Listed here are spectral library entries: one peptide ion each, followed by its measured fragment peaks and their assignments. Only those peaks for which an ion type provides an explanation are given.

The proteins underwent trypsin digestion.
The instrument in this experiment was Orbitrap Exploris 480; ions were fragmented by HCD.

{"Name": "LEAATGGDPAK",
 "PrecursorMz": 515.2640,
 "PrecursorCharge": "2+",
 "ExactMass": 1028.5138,
 "ms2": [
  {"m_z": 102.056, "y": 67, "annotation": "immonium E"},
  {"m_z": 129.104, "y": 251, "annotation": "y1-H2O"},
  {"m_z": 130.088, "y": 57, "annotation": "y1-NH3"},
  {"m_z": 147.114, "y": 151, "annotation": "y1"},
  {"m_z": 215.140, "y": 657, "annotation": "a2"},
  {"m_z": 243.135, "y": 593, "annotation": "b2"},
  {"m_z": 314.175, "y": 259, "annotation": "b3"},
  {"m_z": 315.204, "y": 636, "annotation": "y3"},
  {"m_z": 544.275, "y": 290, "annotation": "y6"},
  {"m_z": 645.317, "y": 380, "annotation": "y7"},
  {"m_z": 716.363, "y": 339, "annotation": "y8"},
  {"m_z": 787.400, "y": 999, "annotation": "y9"},
  {"m_z": 898.432, "y": 71, "annotation": "y10-H2O"},
  {"m_z": 916.445, "y": 165, "annotation": "y10"}
]}
ID confidence: 90%